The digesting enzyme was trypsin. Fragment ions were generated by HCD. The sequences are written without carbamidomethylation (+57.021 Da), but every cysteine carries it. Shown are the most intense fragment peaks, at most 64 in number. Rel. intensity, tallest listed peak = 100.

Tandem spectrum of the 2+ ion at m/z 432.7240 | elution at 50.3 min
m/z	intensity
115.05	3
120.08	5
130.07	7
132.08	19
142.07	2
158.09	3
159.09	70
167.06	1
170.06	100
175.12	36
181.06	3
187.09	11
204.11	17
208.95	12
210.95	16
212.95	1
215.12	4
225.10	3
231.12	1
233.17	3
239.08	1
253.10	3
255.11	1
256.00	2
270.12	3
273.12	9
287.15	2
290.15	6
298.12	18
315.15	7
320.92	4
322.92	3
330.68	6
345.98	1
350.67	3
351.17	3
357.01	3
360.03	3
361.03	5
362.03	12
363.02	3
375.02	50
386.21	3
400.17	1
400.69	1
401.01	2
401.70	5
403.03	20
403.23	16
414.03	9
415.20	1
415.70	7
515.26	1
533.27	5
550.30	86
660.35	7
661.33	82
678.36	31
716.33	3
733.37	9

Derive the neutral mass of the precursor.
863.433 Da, obtained as 2 × (m/z − 1.00728).

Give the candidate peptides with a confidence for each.
WQFLDR
P(correct): 0.99

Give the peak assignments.
550.30 (y4); 661.33 (y5-NH3); 159.09 (imm W); 175.12 (y1); 678.36 (y5); 298.12 (b2-NH3); 403.23 (y3); 273.12 (y2-NH3); 315.15 (b2); 660.35 (y5-H2O); 330.68 (y5-H2O++); 290.15 (y2); 120.08 (imm F); 533.27 (y4-NH3); 158.09 (y1-NH3); 386.21 (y3-NH3); 287.15 (a2)

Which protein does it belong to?
Protein mono-ADP-ribosyltransferase PARP12 (PARP12, Q9H0J9), residues 301 to 306.